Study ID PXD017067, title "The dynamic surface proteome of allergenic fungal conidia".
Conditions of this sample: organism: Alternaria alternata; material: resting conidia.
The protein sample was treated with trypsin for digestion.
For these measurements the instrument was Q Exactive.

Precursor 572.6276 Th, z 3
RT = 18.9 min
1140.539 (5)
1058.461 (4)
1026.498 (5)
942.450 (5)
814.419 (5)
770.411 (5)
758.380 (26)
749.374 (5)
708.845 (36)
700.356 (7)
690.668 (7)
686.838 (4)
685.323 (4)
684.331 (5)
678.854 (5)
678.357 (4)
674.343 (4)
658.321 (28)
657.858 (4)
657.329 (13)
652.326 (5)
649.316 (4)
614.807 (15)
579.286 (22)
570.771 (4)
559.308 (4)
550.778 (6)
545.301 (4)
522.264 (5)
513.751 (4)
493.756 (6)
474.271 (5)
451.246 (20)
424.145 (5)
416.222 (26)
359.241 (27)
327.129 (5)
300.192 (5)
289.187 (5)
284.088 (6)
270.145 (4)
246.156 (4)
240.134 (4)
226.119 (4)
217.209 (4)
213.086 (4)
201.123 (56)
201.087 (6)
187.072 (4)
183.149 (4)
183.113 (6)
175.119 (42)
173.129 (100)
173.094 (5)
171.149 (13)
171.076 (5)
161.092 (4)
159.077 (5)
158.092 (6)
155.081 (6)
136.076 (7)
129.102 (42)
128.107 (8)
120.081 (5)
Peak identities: 173.129 [a2], 201.123 [b2], 175.119 [y1], 708.845 [y14(2+)], 658.321 [y13(2+)], 359.241 [y3], 416.222 [y7(2+)], 758.380 [y15(2+)], 579.286 [y11(2+)], 614.807 [y12(2+)], 155.081 [internal-GP], 550.778 [y10(2+)], 158.092 [y1-NH3], 183.113 [b2-H2O], 814.419 [y7-NH3], 327.129 [internal-PDN], 300.192 [b3], 159.077 [internal-SA], 522.264 [y9(2+)], 749.374 [y15-H2O(2+)], 474.271 [y4], 770.411 [b9], 1026.498 [y9-NH3], 1140.539 [y11-NH3], 559.308 [b6], 213.086 [internal-PD], 513.751 [y9-NH3(2+)], 246.156 [y2], 570.771 [y11-NH3(2+)], 649.316 [y13-H2O(2+)]
Peptide call: SIVTSAGGPDNSRDLAR, 99%
Elemental formula: C69H118N24O27; Mass error: +0.7 ppm; Matched intensity: 67%; Backbone bonds with an ion: 13 of 16; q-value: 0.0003